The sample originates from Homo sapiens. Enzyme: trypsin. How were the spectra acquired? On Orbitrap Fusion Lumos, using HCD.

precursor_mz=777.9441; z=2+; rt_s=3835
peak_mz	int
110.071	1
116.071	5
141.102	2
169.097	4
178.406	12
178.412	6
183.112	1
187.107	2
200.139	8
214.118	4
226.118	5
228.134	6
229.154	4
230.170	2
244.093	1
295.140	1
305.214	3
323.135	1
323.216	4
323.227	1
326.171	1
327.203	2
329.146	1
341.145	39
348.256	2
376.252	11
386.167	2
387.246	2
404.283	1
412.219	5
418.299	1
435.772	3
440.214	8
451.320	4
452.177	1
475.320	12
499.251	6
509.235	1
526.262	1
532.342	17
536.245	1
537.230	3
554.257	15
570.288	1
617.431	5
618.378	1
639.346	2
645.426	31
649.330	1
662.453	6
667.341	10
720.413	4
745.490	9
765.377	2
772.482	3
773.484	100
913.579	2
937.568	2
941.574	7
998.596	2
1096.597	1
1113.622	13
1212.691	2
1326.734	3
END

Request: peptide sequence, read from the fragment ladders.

A precursor at m/z 777.9441 with charge 2+ means a neutral mass of 1553.874 Da.

b series read N-terminus first; origin at a proton (1.007):
b1 376.252: +375.245 = A with the terminal +304.21
b2 475.320: +99.068 = V
b3 532.342: +57.022 = G
b4 645.426: +113.084 = L/I
b5 773.484: +128.058 = Q
b7 941.574: +168.090 = a gap that could be A + P
b8 998.596: +57.022 = G
b9 1113.622: +115.026 = D
b10 1212.691: +99.069 = V
b11 1326.734: +114.043 = N
Step from the last b ion to MH+ less water: 210.14 = a gap that could be L/I + P

That gives [+304.2071]-AVGLQ(168.090 Da)GDVN(210.14 Da); these steps do not settle the rest. L stands for leucine or isoleucine, which have the same mass.

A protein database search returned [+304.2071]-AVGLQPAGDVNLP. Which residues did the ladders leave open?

168.090: PA, 168.090 by calculation
210.14: LP, 210.137 by calculation
Total: 1553.874 Da calculated, 1553.874 Da from the precursor.

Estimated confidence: almost certain, 99%
Assigned peaks:
116.071 → y1
229.154 → y2
376.252 → b1
475.320 → b2
532.342 → b3
645.426 → b4
773.484 → b5
941.574 → b7
998.596 → b8
1113.622 → b9
1212.691 → b10
1326.734 → b11
326.171 → y3-NH3
667.341 → y7-H2O
765.377 → y8-NH3
1096.597 → b9-NH3
348.256 → a1
617.431 → a4
745.490 → a5
913.579 → a7
141.102 → int(PA-CO)
169.097 → int(PA)
200.139 → int(NL-CO)
214.118 → int(VN)
226.118 → int(QP)
228.134 → int(NL)
244.093 → int(AGD)
327.203 → int(VNL)
329.146 → int(DVN)
341.145 → int(PAGD)
386.167 → int(GDVN)
440.214 → int(PAGDV)
554.257 → int(PAGDVN)
305.214 → whole tag